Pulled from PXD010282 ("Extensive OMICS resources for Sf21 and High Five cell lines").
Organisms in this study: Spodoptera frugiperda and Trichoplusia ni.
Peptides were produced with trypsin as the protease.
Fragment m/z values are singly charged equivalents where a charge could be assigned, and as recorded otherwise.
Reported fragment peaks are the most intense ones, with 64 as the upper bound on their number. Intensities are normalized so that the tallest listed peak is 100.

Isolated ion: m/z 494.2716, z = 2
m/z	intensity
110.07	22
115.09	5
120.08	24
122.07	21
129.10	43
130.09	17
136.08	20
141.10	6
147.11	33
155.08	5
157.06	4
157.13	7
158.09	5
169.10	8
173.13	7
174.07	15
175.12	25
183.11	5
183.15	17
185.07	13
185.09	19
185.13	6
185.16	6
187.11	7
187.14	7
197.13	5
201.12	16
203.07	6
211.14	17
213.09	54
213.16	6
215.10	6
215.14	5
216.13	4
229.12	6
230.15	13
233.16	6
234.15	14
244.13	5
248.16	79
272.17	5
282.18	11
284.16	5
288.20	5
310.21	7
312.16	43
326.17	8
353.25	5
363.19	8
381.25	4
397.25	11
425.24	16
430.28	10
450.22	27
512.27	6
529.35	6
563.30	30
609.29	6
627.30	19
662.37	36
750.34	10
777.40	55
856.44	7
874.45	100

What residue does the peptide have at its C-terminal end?
K = lysine.

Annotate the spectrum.
147.11 y(1)
248.16 y(2)
363.19 y(3)
450.22 y(4)
563.30 y(5)
662.37 y(6)
777.40 y(7)
874.45 y(8)
211.14 b(2)
326.17 b(3)
425.24 b(4)
129.10 y(1)-H2O
130.09 y(1)-NH3
230.15 y(2)-H2O
856.44 y(8)-H2O
183.15 a(2)
397.25 a(4)
173.13 internal-LS-CO
183.11 internal-LS-H2O
185.09 internal-PD-CO
185.16 internal-VL-CO
187.11 internal-DV-CO
201.12 internal-LS
203.07 internal-SD
213.09 internal-PD
213.16 internal-VL
215.10 internal-DV
312.16 internal-PDV
512.27 internal-PDVLS
627.30 internal-PDVLSD

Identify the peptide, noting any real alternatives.
IPDVLSDTK
Assignment confidence: 99%
Competing matches: nothing close